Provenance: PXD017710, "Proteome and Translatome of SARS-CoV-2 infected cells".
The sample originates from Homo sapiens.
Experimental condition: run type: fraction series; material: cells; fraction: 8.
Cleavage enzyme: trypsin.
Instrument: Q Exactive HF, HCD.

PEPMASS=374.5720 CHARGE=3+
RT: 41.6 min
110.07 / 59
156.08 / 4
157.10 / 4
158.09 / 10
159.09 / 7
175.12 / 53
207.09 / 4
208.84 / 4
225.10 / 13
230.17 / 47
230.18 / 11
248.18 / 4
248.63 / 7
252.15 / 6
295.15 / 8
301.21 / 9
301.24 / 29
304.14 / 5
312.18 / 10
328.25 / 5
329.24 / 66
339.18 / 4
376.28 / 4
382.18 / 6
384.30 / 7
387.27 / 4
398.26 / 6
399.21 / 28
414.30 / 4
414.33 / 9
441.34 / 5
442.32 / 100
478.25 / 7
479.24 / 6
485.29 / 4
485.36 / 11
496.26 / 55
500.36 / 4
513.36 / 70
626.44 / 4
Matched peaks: 175.12: y1; 312.18: y2; 399.21: y3; 496.26: y4; 248.63: y4 2+; 329.24: b1; 442.32: b2; 513.36: b3; 626.44: b4; 158.09: y1-NH3; 295.15: y2-NH3; 382.18: y3-NH3; 478.25: y4-H2O; 479.24: y4-NH3; 301.24: a1; 414.33: a2; 485.36: a3; 207.09: int(SH-H2O); 225.10: int(SH); 110.07: imm H; 230.17: cleaved tag
Sequences that fit:
1. [TMT6plex]-VLALPSHR (99%)
Formula: C48[13C]4H89N14[15N]O12
Precursor mass error: +2.0 ppm
Share of listed intensity explained: 86%
Bond coverage: 7 of 7
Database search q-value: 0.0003
Taxon: Homo sapiens
Residues whose order the peaks leave open: none